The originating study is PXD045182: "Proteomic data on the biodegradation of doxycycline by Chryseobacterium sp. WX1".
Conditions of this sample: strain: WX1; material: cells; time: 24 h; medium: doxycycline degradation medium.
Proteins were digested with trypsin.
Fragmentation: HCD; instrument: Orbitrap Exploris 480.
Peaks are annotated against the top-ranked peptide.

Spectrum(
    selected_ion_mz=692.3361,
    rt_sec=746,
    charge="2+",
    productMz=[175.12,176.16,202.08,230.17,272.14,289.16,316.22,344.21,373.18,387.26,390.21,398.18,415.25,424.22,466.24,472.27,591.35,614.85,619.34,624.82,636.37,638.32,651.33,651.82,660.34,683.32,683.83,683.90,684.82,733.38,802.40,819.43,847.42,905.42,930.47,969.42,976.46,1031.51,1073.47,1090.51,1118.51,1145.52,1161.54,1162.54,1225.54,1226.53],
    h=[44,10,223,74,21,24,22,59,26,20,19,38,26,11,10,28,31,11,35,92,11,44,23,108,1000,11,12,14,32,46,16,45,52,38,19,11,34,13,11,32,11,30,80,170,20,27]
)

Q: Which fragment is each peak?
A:
  175.12 y1
  289.16 y2
  390.21 y3
  969.42 y8
  344.21 b1
  415.25 b2
  472.27 b3
  619.34 b4
  733.38 b5
  847.42 b6
  272.14 y2-NH3
  373.18 y3-NH3
  905.42 y8-CH4SO
  930.47 b7-CH4SO
  976.46 b7-H2O
  1031.51 b8-CH4SO
  316.22 a1
  387.26 a2
  591.35 a4
  819.43 a6
  660.34 precursor-CH4SO++
  683.32 precursor-H2O++
  683.83 precursor-NH3++
  230.17 tag ion

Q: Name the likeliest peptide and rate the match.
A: [TMT6plex]-NAGFNNM[Oxidation]TNR (confidence 99%)

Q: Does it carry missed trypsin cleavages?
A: No, none.

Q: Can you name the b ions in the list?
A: b1, b2, b3, b4, b5 and b6.

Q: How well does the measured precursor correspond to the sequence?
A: By calculation the m/z is 692.3355, which means an error of +0.9 ppm.

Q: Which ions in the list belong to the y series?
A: y1, y2, y3 and y8.